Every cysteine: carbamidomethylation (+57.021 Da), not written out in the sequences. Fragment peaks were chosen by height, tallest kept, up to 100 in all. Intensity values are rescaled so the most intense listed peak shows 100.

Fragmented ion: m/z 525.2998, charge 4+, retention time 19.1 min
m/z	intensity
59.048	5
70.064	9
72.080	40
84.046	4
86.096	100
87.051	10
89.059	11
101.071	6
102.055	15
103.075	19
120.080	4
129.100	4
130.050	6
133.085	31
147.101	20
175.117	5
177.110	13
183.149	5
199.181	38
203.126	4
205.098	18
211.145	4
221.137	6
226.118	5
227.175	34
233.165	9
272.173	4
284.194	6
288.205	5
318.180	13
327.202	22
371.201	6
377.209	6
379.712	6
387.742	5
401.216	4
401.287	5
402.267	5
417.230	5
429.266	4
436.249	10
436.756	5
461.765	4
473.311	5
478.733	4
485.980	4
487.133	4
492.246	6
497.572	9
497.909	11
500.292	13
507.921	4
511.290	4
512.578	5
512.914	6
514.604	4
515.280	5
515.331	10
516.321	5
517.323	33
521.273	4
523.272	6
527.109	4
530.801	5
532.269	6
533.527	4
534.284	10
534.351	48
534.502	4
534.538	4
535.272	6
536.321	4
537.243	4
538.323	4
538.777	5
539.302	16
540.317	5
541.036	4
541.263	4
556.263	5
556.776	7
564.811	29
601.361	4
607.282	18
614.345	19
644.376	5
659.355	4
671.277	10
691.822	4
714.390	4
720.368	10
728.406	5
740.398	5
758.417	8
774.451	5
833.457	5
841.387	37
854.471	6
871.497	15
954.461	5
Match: PIKHQGLPQEVLNENLLR (prob. 0.99)
Modifications: none; Error: +0.3 ppm; Explained intensity: 35%; Bonds covered: 11 of 17; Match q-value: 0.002; Protein: Alpha-S1-casein (CSN1S1, P02662); Protein positions: 20-37; Order not fixed by the main ion series: P1-I2, K3-L7, P8-Q9
Assignments: imm(P) (70.064) | imm(V) (72.080) | imm(E-H2O) (84.046) | imm(L/I) (86.096) | imm(Q) (101.071) | imm(E) (102.055) | y1 (175.117) | a2 (183.149) | b2 (211.145) | y2 (288.205) | int VLN (327.202) | y6-NH3 2+ (371.201) | y6 2+ (379.712) | b7 2+ (387.742) | y3 (401.287) | y7 2+ (436.249) | b9 2+ (500.292) | y4 (515.331) | b10 2+ (564.811) | b11 2+ (614.345) | y5 (644.376) | y6-H2O (740.398) | y6 (758.417) | b7 (774.451) | y7-NH3 (854.471) | y7 (871.497)

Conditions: The protease here was trypsin. The experiment used CID for fragmentation.